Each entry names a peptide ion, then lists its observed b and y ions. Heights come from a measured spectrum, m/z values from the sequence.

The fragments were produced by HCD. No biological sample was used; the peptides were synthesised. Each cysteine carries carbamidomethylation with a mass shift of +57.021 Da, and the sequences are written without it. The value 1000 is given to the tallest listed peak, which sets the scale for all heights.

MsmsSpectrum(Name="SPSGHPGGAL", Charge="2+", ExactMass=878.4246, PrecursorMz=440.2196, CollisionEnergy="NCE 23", mz=np.array([132.102, 185.092, 203.139, 272.124, 339.154, 348.177, 374.672, 396.704, 414.235, 466.204, 551.294, 608.315, 620.279, 695.347, 748.337, 792.400]), height=np.array([160, 280, 40, 40, 30, 30, 240, 1000, 340, 140, 20, 120, 20, 730, 280, 60]), ion=["y1", "b2", "y2", "b3", "b8²⁺", "y8²⁺", "b9²⁺", "y9²⁺", "y5", "b5", "y6", "y7", "b7", "y8", "b9", "y9"])

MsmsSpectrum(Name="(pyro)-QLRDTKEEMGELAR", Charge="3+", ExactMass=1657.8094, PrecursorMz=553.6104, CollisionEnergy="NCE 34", mz=np.array([175.119, 225.123, 246.156, 338.676, 359.240, 363.201, 381.224, 427.722, 488.283, 492.243, 496.251, 531.766, 545.304, 557.763, 582.290, 586.274, 597.299, 650.796, 676.345, 707.338, 725.394, 805.387, 854.437, 934.430, 983.479]), height=np.array([170, 30, 80, 20, 220, 30, 40, 310, 130, 230, 370, 30, 1000, 70, 70, 10, 320, 10, 570, 10, 260, 360, 70, 190, 50]), ion=["y1", "b2", "y2", "y6²⁺", "y3", "b6²⁺", "b3", "b7²⁺", "y4", "b8²⁺", "b4", "y9²⁺", "y5", "b9²⁺", "y10²⁺", "b10²⁺", "b5", "b11²⁺", "y6", "b12²⁺", "b6", "y7", "b7", "y8", "b8"])

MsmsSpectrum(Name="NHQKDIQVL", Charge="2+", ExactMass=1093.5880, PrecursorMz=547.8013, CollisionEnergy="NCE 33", mz=np.array([132.102, 231.170, 252.109, 312.148, 359.229, 368.690, 380.168, 432.720, 482.254, 490.780, 508.263, 623.290, 715.435, 736.374, 843.493, 864.432, 963.501]), height=np.array([260, 530, 1000, 210, 30, 260, 360, 420, 230, 110, 70, 260, 50, 220, 60, 320, 30]), ion=["y1", "y2", "b2", "b5²⁺", "y3", "b6²⁺", "b3", "b7²⁺", "b8²⁺", "y8²⁺", "b4", "b5", "y6", "b6", "y7", "b7", "b8"])

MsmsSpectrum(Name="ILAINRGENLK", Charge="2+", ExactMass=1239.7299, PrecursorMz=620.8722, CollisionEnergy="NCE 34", mz=np.array([147.113, 227.175, 260.197, 298.213, 491.277, 507.788, 564.330, 830.448, 867.505, 943.532, 981.548, 1014.569, 1094.632, 1127.653]), height=np.array([380, 400, 150, 140, 70, 180, 390, 180, 130, 260, 450, 1000, 110, 240]), ion=["y1", "b2", "y2", "b3", "b9²⁺", "y9²⁺", "y10²⁺", "y7", "b8", "y8", "b9", "y9", "b10", "y10"])

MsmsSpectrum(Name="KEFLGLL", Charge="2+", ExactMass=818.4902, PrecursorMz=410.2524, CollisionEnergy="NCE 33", mz=np.array([132.102, 245.186, 258.145, 405.213, 518.297, 575.319, 688.403]), height=np.array([1000, 90, 140, 140, 80, 520, 230]), ion=["y1", "y2", "b2", "b3", "b4", "b5", "b6"])